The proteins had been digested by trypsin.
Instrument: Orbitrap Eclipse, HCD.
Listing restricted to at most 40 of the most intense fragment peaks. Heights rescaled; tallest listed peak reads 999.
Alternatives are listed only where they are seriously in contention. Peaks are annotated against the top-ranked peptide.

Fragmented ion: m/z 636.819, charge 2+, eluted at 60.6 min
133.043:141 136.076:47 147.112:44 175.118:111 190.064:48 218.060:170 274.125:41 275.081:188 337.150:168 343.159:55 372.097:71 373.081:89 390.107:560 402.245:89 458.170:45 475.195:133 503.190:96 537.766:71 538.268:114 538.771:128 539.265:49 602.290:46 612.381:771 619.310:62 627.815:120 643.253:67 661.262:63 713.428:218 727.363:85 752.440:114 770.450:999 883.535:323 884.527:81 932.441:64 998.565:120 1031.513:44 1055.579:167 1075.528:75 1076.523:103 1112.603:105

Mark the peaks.
a1: 133.043
y1: 175.118
a2: 190.064
b2: 218.060
b3: 275.081
internal GGDL: 343.159
b4-H2O: 372.097
b4: 390.107
y3: 402.245
a5: 475.195
b5: 503.190
y5: 612.381
parent-H2O²⁺: 627.815
b7-H2O: 643.253
b7: 661.262
y6: 713.428
y7-H2O: 752.440
y7: 770.450
y8: 883.535
y9: 998.565
y10: 1055.579
y11: 1112.603

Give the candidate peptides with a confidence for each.
C[Carbamidomethyl]GGDLGTPIQVR (99%)

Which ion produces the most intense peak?
The ion y7 gives the peak at m/z 770.450; it corresponds to the last 7 residues (GTPIQVR), charge 1+.

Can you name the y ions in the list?
y1, y3, y5, y6, y7, y8, y9, y10 and y11.